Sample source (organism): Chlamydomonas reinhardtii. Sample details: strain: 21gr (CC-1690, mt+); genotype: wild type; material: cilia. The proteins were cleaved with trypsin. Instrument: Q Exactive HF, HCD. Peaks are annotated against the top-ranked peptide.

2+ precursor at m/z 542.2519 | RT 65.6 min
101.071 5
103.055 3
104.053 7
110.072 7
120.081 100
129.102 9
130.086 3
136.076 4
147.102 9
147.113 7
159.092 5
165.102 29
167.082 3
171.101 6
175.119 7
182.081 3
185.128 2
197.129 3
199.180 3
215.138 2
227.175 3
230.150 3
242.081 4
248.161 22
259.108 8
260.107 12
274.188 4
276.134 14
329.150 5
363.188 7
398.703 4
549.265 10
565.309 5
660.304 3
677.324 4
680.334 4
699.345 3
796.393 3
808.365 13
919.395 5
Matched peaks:
Imm-F 120.08
y2 248.16
b2 276.13
y6 808.37
internal QM 260.11
y4 549.27
y1-H2O 129.10
b2-NH3 259.11
y3 363.19
Imm-M 104.05
y1 147.11
Imm-W 159.09
Imm-Q 101.07
y5 677.32
y2-H2O 230.15
y5-NH3 660.30
y1-NH3 130.09
Potential peptides:
1. FQMQWDTK (confident)
Elemental formula: C49H70N12O14S; Calculated monoisotopic mass: 1082.4855 Da; Mass error: +3.4 ppm; Bonds covered: 6 of 7; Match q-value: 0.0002; Species: Chlamydomonas reinhardtii; Precursor neutral mass: 1082.489 Da; Residues whose order the peaks leave open: F1-Q2